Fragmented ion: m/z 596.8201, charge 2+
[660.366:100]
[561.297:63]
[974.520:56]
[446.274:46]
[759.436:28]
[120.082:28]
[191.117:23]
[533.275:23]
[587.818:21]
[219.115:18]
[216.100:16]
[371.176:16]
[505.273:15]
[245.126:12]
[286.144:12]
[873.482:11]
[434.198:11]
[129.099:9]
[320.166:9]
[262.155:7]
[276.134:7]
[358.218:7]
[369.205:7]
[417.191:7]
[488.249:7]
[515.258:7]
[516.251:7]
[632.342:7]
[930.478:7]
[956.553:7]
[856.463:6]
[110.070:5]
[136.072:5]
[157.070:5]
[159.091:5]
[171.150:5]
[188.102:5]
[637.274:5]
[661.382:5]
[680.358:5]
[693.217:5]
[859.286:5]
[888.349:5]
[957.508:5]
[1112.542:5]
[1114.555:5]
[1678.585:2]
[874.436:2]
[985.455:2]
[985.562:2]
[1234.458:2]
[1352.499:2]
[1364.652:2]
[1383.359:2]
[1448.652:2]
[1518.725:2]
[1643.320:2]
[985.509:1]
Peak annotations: 660.37 [y6], 561.30 [y5], 974.52 [y9], 446.27 [y4], 759.44 [y7], 120.08 [imm. F], 191.12 [a2], 533.28 [b5], 587.82 [prec-H2O(2+)], 219.12 [b2], 216.10 [int(TN)], 245.13 [y2-NH3], 873.48 [y8], 434.20 [b4], 320.17 [b3], 262.16 [y2], 515.26 [b5-H2O], 516.25 [b5-NH3], 632.34 [b6], 856.46 [y8-NH3], 188.10 [int(TN-CO)], 957.51 [y9-NH3]
Proposed peptide: AFTNVVDAISR (prob. 99%)
Mods: none
Theoretical neutral mass: 1191.6248 Da
Mass error: +0.7 ppm
Order taken from the database: A1-F2, A8-I9, S10-R11

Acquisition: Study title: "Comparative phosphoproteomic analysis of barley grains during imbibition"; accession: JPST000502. The sample: organism: Hordeum vulgare; strain: Golden Promise; material: embryo; extract: phosphopeptide enrichment (HAMMOC, titania). The proteins had been digested by trypsin. Source instrument: TripleTOF 5600.